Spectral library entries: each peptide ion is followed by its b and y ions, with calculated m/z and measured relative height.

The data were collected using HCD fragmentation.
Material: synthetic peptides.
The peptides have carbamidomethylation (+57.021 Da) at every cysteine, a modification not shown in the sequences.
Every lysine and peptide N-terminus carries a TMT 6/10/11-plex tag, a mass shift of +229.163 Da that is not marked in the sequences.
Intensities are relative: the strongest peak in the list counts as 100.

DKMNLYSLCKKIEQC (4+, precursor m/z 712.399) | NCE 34
179.048	3	y(1)
307.107	1	y(2)
345.197	5	b(1)
351.731	2	b(2)++
417.251	2	b(3)++
474.273	8	b(4)++
530.815	6	b(5)++
612.347	4	b(6)++
632.378	1	y(6)++
647.702	1	b(10)+++
655.863	3	b(7)++
712.394	100	y(7)++
766.788	1	b(11)+++
768.936	1	y(8)++
792.420	1	b(9)++
812.452	2	y(9)++
834.800	2	y(14)+++
847.497	1	b(13)+++
893.983	3	y(10)++
906.492	1	y(5)
947.538	1	b(4)
950.525	1	y(11)++
1007.547	1	y(12)++
1060.623	1	b(5)
1223.686	1	b(6)

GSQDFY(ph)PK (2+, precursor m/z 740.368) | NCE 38
287.192	17	b(1)
374.224	16	b(2)
376.276	17	y(1)
473.328	100	y(2)
502.282	15	b(3)
617.309	90	b(4)
716.358	7	y(3)
764.378	26	b(5)
863.427	23	y(4)
978.453	4	y(5)
1007.407	21	b(6)

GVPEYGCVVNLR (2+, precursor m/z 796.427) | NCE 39
175.119	40	y(1)
287.192	100	b(1)
288.203	10	y(2)
386.260	64	b(2)
402.246	7	y(3)
501.314	7	y(4)
600.383	6	y(5)
612.355	27	b(4)
775.419	10	b(5)
817.435	10	y(7)
832.440	14	b(6)
980.498	17	y(8)
992.471	13	b(7)
1091.539	8	b(8)
1109.541	8	y(9)
1206.594	47	y(10)

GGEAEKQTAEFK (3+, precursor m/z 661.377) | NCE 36
287.192	15	b(1)
344.213	17	b(2)
376.276	100	y(1)
473.256	44	b(3)
515.800	55	b(6)++
523.344	73	y(2)
544.293	22	b(4)
579.830	74	b(7)++
630.353	67	b(8)++
652.387	55	y(3)
665.872	41	b(9)++
673.335	48	b(5)
719.919	20	y(8)++
723.424	49	y(4)
730.393	98	b(10)++
755.438	45	y(9)++
803.927	37	b(11)++
819.959	9	y(10)++
824.472	58	y(5)
848.470	42	y(11)++
952.530	34	y(6)

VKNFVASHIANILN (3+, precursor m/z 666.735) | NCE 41
133.061	6	y(1)
246.145	3	y(2)
329.239	1	b(1)
400.773	3	b(3)++
474.308	13	b(4)++
523.842	18	b(5)++
559.360	38	b(6)++
602.876	100	b(7)++
671.406	32	b(8)++
727.948	2	b(9)++
763.466	3	b(10)++
820.488	2	b(11)++
947.608	1	b(4)
1046.676	2	b(5)
1117.713	2	b(6)
1204.745	4	b(7)

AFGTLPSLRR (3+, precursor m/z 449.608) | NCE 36
175.119	62	y(1)
222.656	4	y(3)++
266.172	2	y(4)++
301.207	20	b(1)
314.698	49	y(5)++
331.220	2	y(2)
371.240	8	y(6)++
421.764	1	y(7)++
448.276	19	b(2)
450.275	44	y(8)++
505.297	53	b(3)
523.809	16	y(9)++
531.336	9	y(4)
586.853	9	b(9)++
606.345	100	b(4)
628.389	41	y(5)
719.429	18	b(5)
741.473	3	y(6)
842.521	1	y(7)
899.542	3	y(8)
903.514	2	b(7)
1016.598	2	b(8)
1046.611	1	y(9)

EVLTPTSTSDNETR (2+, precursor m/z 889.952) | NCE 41
175.119	23	y(1)
276.167	44	y(2)
359.213	100	b(1)
405.209	2	y(3)
458.281	65	b(2)
519.252	62	y(4)
571.365	54	b(3)
634.279	3	y(5)
672.413	42	b(4)
721.311	5	y(6)
822.359	4	y(7)
870.513	4	b(6)
909.391	7	y(8)
957.545	2	b(7)
1010.439	2	y(9)
1107.491	40	y(10)
1208.539	11	y(11)
1260.652	4	b(10)
1321.623	13	y(12)
1420.691	9	y(13)
1604.785	2	b(13)

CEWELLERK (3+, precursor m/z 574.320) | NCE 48
266.692	12	y(2)++
331.213	4	y(3)++
376.276	83	y(1)
387.755	3	y(4)++
390.201	54	b(1)
444.297	18	y(5)++
519.243	100	b(2)
532.377	6	y(2)
601.858	5	y(7)++
705.323	57	b(3)
774.503	3	y(4)
834.365	78	b(4)
887.588	8	y(5)
947.449	19	b(5)
1016.630	5	y(6)
1060.533	3	b(6)

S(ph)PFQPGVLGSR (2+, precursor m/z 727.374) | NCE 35
175.119	29	y(1)
262.151	4	y(2)
319.172	9	y(3)
397.169	75	b(1)
432.257	9	y(4)
531.325	2	y(5)
588.346	4	y(6)
641.290	5	b(3)
685.399	74	y(7)
769.348	22	b(4)
813.458	15	y(8)
923.423	2	b(6)
960.526	8	y(9)
1022.491	4	b(7)
1057.579	100	y(10)

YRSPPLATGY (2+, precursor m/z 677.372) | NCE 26
182.081	23	y(1)
239.103	30	y(2)
340.150	27	y(3)
393.234	5	b(1)
411.187	6	y(4)
415.740	10	b(5)++
472.282	29	b(6)++
507.800	50	b(7)++
549.335	22	b(2)
558.324	100	b(8)++
586.835	86	b(9)++
621.324	4	y(6)
636.367	25	b(3)
718.377	47	y(7)
805.409	7	y(8)
943.556	21	b(6)
961.510	6	y(9)
1014.593	52	b(7)
1115.641	11	b(8)
1172.662	6	b(9)

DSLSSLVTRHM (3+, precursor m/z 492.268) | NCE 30
150.058	14	y(1)
272.637	6	y(4)++
287.117	10	y(2)
322.171	32	y(5)++
345.197	30	b(1)
378.713	12	y(6)++
422.229	13	y(7)++
432.229	26	b(2)
443.218	7	y(3)
465.745	6	y(8)++
544.266	93	y(4)
545.313	30	b(3)
594.843	22	b(9)++
632.345	32	b(4)
643.334	100	y(5)
663.372	26	b(10)++
719.377	70	b(5)
756.419	16	y(6)
832.461	26	b(6)
843.451	16	y(7)
930.483	6	y(8)